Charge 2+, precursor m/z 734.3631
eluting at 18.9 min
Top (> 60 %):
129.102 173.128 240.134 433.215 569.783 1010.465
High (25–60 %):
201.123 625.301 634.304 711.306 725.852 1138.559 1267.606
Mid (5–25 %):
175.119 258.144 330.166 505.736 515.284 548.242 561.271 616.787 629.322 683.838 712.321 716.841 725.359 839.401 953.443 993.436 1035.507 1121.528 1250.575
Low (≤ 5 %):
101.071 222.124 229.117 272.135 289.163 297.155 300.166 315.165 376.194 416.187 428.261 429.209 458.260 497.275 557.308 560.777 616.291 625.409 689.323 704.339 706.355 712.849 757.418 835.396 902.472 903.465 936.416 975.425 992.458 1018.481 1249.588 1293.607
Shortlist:
  TVEKGNKYDGSNR [99%]
PTMs: none | Precursor mass error: +0.2 ppm | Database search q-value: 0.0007 | Protein: Low-density lipoprotein receptor-related protein 2 (LRP2, P98164) | Location: 3429-3441 | Taxon: Homo sapiens
Ion assignments: 173.128 = a2, 175.119 = y1, 201.123 = b2, 229.117 = VE internal, 240.134 = EK-H2O internal, 258.144 = EK internal, 272.135 = y2-NH3, 289.163 = y2, 300.166 = KGN internal, 315.165 = b6++, 330.166 = b3, 376.194 = y3, 416.187 = y4-NH3, 428.261 = KGNK internal, 429.209 = EKGN internal, 433.215 = y4, 458.260 = b4, 497.275 = b5-H2O, 505.736 = y9++, 515.284 = b5, 548.242 = y5, 560.777 = y10-H2O++, 561.271 = y10-NH3++, 569.783 = y10++, 625.301 = y11-H2O++, 629.322 = b6, 634.304 = y11++, 683.838 = y12++, 711.306 = y6, 725.359 = precursor-H2O++, 725.852 = precursor-NH3++, 757.418 = b7, 839.401 = y7, 902.472 = b8-H2O, 903.465 = b8-NH3, 936.416 = y8-NH3, 953.443 = y8, 992.458 = y9-H2O, 993.436 = y9-NH3, 1010.465 = y9, 1018.481 = b9-NH3, 1035.507 = b9, 1121.528 = y10-NH3, 1138.559 = y10, 1249.588 = y11-H2O, 1250.575 = y11-NH3, 1267.606 = y11, 1293.607 = b12

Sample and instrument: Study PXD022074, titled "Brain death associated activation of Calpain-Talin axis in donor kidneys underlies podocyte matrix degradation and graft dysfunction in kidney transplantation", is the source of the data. Organism(s): Homo sapiens. Sample conditions: run type: fraction series; material: kidney cortex biopsy, pooled; fraction: gel slice 02. The peptides come from proteins digested with trypsin. Which instrument? Q Exactive HF.